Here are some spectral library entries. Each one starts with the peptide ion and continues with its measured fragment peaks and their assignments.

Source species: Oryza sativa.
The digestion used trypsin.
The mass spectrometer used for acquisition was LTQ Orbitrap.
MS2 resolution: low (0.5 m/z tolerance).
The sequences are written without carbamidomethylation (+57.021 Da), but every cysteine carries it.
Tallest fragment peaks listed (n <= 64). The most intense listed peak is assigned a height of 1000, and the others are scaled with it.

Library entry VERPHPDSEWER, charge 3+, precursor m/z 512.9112
459.97: 1000 b8++ or y7++
619.41: 984 b5 or y4
706.35: 289 y5
620.39: 253
416.44: 186 b7++
450.82: 176 b8-H2O++ or y7-H2O++
504.05: 143
682.08: 141 b11++
821.40: 133 y6
490.40: 129 y3
503.24: 111
373.33: 105
707.44: 100 y5 M+1
437.03: 97 y10+++
650.45: 96
296.37: 83
655.23: 74
918.48: 73
719.62: 73 y11++
501.03: 68
175.16: 65 y1
213.14: 61
651.58: 60
310.16: 56
451.54: 54
822.43: 51 y6 M+1
591.39: 48 a5
385.26: 47 b3
895.54: 40
495.39: 36
617.58: 33 b10++
919.46: 32
848.43: 31
492.51: 29
411.03: 28
585.42: 28
501.80: 27
491.42: 26 y3 M+1
749.32: 26
621.51: 26
460.91: 24
310.88: 23
849.55: 23
586.42: 23
894.39: 23
374.41: 23
437.88: 22
681.09: 21
601.35: 20
710.63: 20
494.35: 20
831.48: 19 b7
592.34: 19
300.27: 18
576.78: 18
654.58: 18
254.29: 18
480.14: 17
803.54: 17
750.45: 17
689.16: 17
646.71: 17
646.00: 16
185.22: 16
Assignment confidence: 99%

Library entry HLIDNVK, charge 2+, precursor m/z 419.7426
588.34: 1000 y5
251.15: 651 b2
701.43: 414 y6
223.24: 252 a2
692.30: 249 b6
410.01: 241
360.23: 239 y3
479.32: 227 b4
625.27: 197
313.25: 149
410.81: 145
515.61: 132
392.71: 115
475.20: 92 y4
175.19: 86
147.09: 78 y1
346.30: 77 b3-H2O
402.23: 77
593.41: 76 b5
471.70: 73
572.66: 71
580.85: 63
675.42: 61 b6-NH3
178.25: 60
531.42: 58
411.45: 58
432.32: 57
579.38: 52
589.37: 52 y5 M+1
339.81: 52
256.75: 50
343.18: 50 y3-NH3
401.06: 45
674.49: 43
664.57: 42
213.07: 40
364.21: 40 b3
522.87: 39
623.31: 39
472.40: 35
464.42: 32
383.95: 31
523.59: 31
129.15: 30 y1-H2O
388.37: 28
234.22: 28
638.56: 27
532.51: 27
130.12: 27
513.87: 26
311.64: 26
693.52: 25
205.95: 25
509.43: 25
381.79: 24
185.20: 23
710.47: 22
528.25: 21
306.31: 20
702.50: 20 y6 M+1
516.75: 20
399.48: 20
377.30: 19
404.20: 19
Assignment confidence: 99%

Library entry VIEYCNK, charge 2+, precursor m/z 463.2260
713.24: 1000 y5
212.99: 172 b2
584.24: 146 y4
428.16: 128
185.11: 115 a2
445.59: 51
454.05: 42 precursor-H2O++
714.24: 37 y5 M+1
342.08: 30 b3
826.32: 30 y6
421.50: 18
420.90: 17
779.32: 16 b6
454.87: 15
429.03: 13
505.12: 13 b4
426.98: 13
678.01: 12
Assignment confidence: 99%

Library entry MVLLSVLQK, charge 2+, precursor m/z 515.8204
800.52: 1000 y7
574.42: 411 y5
687.40: 359 y6
230.98: 293 b2
203.14: 197 a2
344.12: 155 b3
457.25: 136 b4
487.37: 78 y4
429.15: 62 a4
884.30: 58 b8
899.50: 57 y8
400.80: 56 y7++
756.31: 40 b7
158.12: 40
625.21: 38 b6-H2O
388.22: 36 y3
643.31: 31 b6
544.17: 30 b5
299.05: 29
222.95: 25
782.55: 24 y7-H2O
738.32: 21 b7-H2O
866.21: 21
275.20: 18 y2
503.58: 18
783.51: 15
455.46: 14
391.88: 14
498.21: 13
506.83: 12
649.74: 12
722.28: 11
399.18: 10
Assignment confidence: 99%

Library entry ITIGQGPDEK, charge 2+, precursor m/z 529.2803
843.40: 1000 y8
730.32: 690 y7
520.40: 447 precursor-H2O++
422.35: 361 y8++
545.21: 332 y5
782.14: 245 b8
276.18: 156 y2
215.11: 154 b2
844.37: 145 y8 M+1
944.36: 112 y9
513.19: 106 b5
258.32: 101
731.30: 87 y7 M+1
488.35: 81 y4
310.14: 74 b3-H2O
187.18: 73 a2
783.20: 72 b8 M+1
673.35: 71 y6
911.38: 62 b9
570.04: 59
472.72: 54 y9++
656.34: 53 y6-NH3
511.38: 50
729.69: 44
568.25: 40
494.94: 40
477.96: 31
197.11: 31 b2-H2O
546.32: 31 y5 M+1
893.47: 30 b9-H2O
496.30: 30 b5-NH3
764.53: 29 b8-H2O
512.35: 29
498.13: 28
655.30: 26 y6-H2O
954.41: 25
945.53: 25 y9 M+1
495.60: 25
265.16: 22
385.04: 22 b4
912.39: 20 b9 M+1
468.79: 20
222.19: 19
674.46: 19 y6 M+1
826.36: 18
445.33: 18
648.86: 17
485.20: 17
501.11: 16
507.12: 15
423.53: 15
521.57: 15
552.33: 13
672.72: 13
679.10: 13
365.17: 13
553.38: 13
713.23: 13
272.29: 13
399.21: 12
815.63: 12
765.37: 12
671.19: 12
455.14: 12
Assignment confidence: 99%

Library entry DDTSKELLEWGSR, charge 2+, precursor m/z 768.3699
711.04: 1000 y12++
989.53: 935 y8
860.49: 815 y7
702.92: 767
653.42: 726 y11++
505.38: 713 y4
747.44: 644 y6
634.41: 582 y5
750.58: 453
702.13: 425
759.14: 323 precursor-H2O++
676.42: 311 b6
559.39: 240 y9++
902.37: 226 b8
603.00: 208 y10++
735.35: 208
1031.42: 192 b9
644.50: 168 y11-H2O++
616.56: 165
401.13: 146 b4-H2O
843.29: 144
658.35: 132 b6-H2O
670.45: 127
1117.58: 126 y9
737.58: 125
1217.57: 117 b10
1204.79: 111 y10
617.44: 104
990.50: 99 y8 M+1
654.11: 89
730.31: 85 y6-NH3
824.45: 79
1005.14: 70
971.33: 70
1013.49: 68 b9-H2O
789.44: 68 b7
1068.60: 67
419.06: 67 b4
506.40: 66 y4 M+1
861.54: 60 y7 M+1
749.42: 56
729.23: 55
1067.62: 55
1053.54: 54
319.40: 53
874.28: 52
1054.23: 52
674.50: 51
842.19: 51
547.23: 50 b5
1133.23: 49
978.43: 47
1134.07: 47
758.11: 47
788.74: 46
956.36: 46
748.50: 45 y6 M+1
825.33: 44
690.21: 44
484.27: 44
1118.75: 41 y9 M+1
511.28: 41
613.35: 41
635.31: 40 y5 M+1
Assignment confidence: 99%